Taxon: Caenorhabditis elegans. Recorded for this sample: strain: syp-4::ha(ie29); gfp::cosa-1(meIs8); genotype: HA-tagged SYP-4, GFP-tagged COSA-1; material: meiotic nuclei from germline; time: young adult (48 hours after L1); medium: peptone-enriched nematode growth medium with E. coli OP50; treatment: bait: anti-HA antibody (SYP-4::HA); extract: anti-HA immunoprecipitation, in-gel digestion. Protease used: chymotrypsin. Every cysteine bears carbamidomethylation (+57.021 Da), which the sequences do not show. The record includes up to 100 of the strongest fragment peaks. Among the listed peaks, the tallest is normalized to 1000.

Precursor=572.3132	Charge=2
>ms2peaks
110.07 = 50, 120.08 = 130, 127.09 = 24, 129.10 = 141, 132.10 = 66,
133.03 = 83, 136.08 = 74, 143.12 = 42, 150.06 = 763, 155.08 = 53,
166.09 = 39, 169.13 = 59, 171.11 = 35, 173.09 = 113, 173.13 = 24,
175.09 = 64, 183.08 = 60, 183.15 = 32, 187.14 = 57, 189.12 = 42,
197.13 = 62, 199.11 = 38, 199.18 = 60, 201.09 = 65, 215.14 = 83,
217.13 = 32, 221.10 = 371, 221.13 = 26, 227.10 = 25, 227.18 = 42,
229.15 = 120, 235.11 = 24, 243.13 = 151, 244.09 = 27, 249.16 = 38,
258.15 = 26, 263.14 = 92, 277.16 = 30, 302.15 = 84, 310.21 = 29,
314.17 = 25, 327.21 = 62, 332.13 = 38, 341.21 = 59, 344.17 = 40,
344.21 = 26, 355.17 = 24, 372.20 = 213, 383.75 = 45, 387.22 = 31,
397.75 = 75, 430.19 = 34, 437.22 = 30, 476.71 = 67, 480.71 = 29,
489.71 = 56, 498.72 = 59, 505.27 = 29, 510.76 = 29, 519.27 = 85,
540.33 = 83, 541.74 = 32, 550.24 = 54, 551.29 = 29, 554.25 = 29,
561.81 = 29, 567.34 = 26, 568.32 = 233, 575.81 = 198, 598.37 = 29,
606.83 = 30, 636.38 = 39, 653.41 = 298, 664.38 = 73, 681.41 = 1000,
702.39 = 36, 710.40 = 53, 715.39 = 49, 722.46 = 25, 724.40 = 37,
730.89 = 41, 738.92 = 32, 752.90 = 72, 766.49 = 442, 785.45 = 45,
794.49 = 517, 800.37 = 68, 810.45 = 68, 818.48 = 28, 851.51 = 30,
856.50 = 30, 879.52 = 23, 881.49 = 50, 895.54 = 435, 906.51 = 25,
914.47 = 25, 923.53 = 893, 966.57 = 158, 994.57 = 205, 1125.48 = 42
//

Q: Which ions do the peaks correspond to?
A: y_1 (150.06) | int. PV-CO (169.13) | int. EA-CO (173.09) | int. EA-H2O (183.08) | int. PV (197.13) | int. LI-CO (199.18) | int. EA (201.09) | int. IE-CO (215.14) | y_2 (221.10) | int. LI (227.18) | int. IE (243.13) | int. PVL (310.21) | int. IEA (314.17) | y_3-H2O (332.13) | b_6^2+ (341.21) | a_3 (344.21) | b_3-NH3 (355.17) | b_3 (372.20) | b_7^2+ (397.75) | a_5 (540.33) | b_5-NH3 (551.29) | b_5 (568.32) | a_6 (653.41) | b_6-NH3 (664.38) | b_6 (681.41) | a_7 (766.49) | b_7 (794.49) | a_8 (895.54) | b_8-NH3 (906.51) | b_8 (923.53) | a_9 (966.57) | b_9 (994.57)

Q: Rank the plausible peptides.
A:
  TNRPVLIEAM: near certain, 99%

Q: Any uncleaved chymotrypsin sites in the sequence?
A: The number of missed sites is 1: after L6.